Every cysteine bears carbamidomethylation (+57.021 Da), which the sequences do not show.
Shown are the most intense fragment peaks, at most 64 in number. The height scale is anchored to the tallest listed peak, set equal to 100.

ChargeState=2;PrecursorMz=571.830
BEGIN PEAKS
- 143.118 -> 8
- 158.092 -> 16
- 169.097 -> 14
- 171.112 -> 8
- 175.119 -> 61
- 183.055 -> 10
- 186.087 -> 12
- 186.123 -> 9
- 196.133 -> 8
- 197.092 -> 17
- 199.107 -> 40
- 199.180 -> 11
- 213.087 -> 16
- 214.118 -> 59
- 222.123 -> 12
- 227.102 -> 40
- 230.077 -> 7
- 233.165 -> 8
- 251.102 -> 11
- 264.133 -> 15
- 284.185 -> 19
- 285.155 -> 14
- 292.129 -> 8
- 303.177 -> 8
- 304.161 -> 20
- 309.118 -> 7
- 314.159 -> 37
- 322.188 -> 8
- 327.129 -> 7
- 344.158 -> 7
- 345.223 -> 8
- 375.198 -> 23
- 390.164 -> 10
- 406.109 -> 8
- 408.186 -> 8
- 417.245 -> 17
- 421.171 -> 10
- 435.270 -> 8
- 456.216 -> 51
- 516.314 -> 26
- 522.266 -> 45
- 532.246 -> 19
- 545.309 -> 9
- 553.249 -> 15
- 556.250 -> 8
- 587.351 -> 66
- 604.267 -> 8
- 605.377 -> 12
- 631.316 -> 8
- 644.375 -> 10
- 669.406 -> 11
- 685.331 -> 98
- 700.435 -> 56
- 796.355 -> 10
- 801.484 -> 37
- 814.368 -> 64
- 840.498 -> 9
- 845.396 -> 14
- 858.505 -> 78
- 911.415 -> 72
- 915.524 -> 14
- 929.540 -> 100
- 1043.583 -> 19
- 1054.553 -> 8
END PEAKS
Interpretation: VNAGTLAVLQ(+0.98)R
ID confidence: 99%
Could also be: -
Modified residues: deamidation on Q10
Chemical formula: C49H87N15O16
Theoretical neutral mass: 1141.6455 Da
Matched intensity: 43%
Measured neutral mass: 1141.645 Da
Residues the ladder does not order: none
Matched peaks:
BEGIN PEAKS
- 143.118 -> 8 "internal-AV-CO"
- 158.092 -> 16 "y1-NH3"
- 169.097 -> 14 "?"
- 171.112 -> 8 "internal-AV"
- 175.119 -> 61 "y1"
- 183.055 -> 10 "?"
- 186.087 -> 12 "internal-NA"
- 186.123 -> 9 "a2"
- 196.133 -> 8 "?"
- 197.092 -> 17 "b2-NH3"
- 199.107 -> 40 "?"
- 199.180 -> 11 "?"
- 213.087 -> 16 "?"
- 214.118 -> 59 "b2"
- 222.123 -> 12 "?"
- 227.102 -> 40 "?"
- 230.077 -> 7 "?"
- 233.165 -> 8 "?"
- 251.102 -> 11 "?"
- 264.133 -> 15 "?"
- 284.185 -> 19 "?"
- 285.155 -> 14 "b3"
- 292.129 -> 8 "?"
- 303.177 -> 8 "?"
- 304.161 -> 20 "y2"
- 309.118 -> 7 "?"
- 314.159 -> 37 "?"
- 322.188 -> 8 "?"
- 327.129 -> 7 "?"
- 344.158 -> 7 "internal-NAGT"
- 345.223 -> 8 "?"
- 375.198 -> 23 "?"
- 390.164 -> 10 "?"
- 406.109 -> 8 "?"
- 408.186 -> 8 "?"
- 417.245 -> 17 "y3"
- 421.171 -> 10 "?"
- 435.270 -> 8 "?"
- 456.216 -> 51 "?"
- 516.314 -> 26 "y4"
- 522.266 -> 45 "?"
- 532.246 -> 19 "?"
- 545.309 -> 9 "?"
- 553.249 -> 15 "?"
- 556.250 -> 8 "?"
- 587.351 -> 66 "y5"
- 604.267 -> 8 "?"
- 605.377 -> 12 "?"
- 631.316 -> 8 "?"
- 644.375 -> 10 "?"
- 669.406 -> 11 "?"
- 685.331 -> 98 "?"
- 700.435 -> 56 "y6"
- 796.355 -> 10 "?"
- 801.484 -> 37 "y7"
- 814.368 -> 64 "?"
- 840.498 -> 9 "y8-H2O"
- 845.396 -> 14 "?"
- 858.505 -> 78 "y8"
- 911.415 -> 72 "?"
- 915.524 -> 14 "?"
- 929.540 -> 100 "y9"
- 1043.583 -> 19 "y10"
- 1054.553 -> 8 "?"
END PEAKS

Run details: Sample: Homo sapiens. The sample: run type: fraction series; strain: Jurkat; material: cell lysate; extract: ubiquitinated peptides (COFRADIC enrichment); method: Q Exactive. The digest was prepared with trypsin. Fragmentation was carried out by HCD.